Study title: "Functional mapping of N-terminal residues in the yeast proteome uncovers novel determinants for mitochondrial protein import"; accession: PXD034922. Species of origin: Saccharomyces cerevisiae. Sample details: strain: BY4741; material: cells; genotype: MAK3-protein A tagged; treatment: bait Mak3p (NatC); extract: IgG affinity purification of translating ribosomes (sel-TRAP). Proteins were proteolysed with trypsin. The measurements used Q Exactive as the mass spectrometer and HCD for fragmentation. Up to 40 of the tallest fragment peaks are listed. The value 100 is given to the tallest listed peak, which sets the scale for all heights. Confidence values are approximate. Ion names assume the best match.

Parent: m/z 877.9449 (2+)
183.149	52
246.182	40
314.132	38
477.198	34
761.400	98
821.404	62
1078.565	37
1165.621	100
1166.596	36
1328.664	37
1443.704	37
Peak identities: [(246.182, "y2"), (761.400, "y7"), (1078.565, "y10"), (1165.621, "y11"), (1328.664, "y12"), (1443.704, "y13"), (821.404, "y15++"), (183.149, "a2"), (314.132, "internal PTD"), (477.198, "internal PTDY")]
First choice: LPTDYSGFITLAN[+0.9840]DVK
ID confidence: 85%
Next best: -
Modifications: deamidation on N13; Calculated mass: 1753.8774 Da; Bonds covered: 7 of 15; Species: Saccharomyces cerevisiae; Neutral mass: 1753.875 Da; Order taken from the database: P2-T3, G7-I9, T10-D14, V15-K16